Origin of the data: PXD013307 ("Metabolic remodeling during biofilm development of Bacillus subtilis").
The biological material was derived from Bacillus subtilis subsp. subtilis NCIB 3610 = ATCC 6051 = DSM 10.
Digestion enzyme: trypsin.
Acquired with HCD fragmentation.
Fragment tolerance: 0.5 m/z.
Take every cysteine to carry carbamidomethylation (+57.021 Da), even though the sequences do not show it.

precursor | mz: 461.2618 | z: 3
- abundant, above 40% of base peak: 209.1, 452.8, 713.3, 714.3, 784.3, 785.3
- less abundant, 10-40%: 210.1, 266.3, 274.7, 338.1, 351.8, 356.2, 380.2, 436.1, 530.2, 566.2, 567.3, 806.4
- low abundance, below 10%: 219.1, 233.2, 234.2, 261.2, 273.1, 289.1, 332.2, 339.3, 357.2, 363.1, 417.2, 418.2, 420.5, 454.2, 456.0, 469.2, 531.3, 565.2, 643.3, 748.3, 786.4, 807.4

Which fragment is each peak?
mz,ion
289.1,y2 +NR
417.2,y3 +Q
209.1,y3²⁺
530.2,y4 +I
643.3,y5 +L
806.4,y6 +Y
380.2,b4
363.1,b4-NH3
807.4,y6 13C

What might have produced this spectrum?
1. KGGHPVYLIQNR (prob. 99%)

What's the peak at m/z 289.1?
For m/z 289.1, the assignment is y2: the last 2 residues (NR), charge 1+.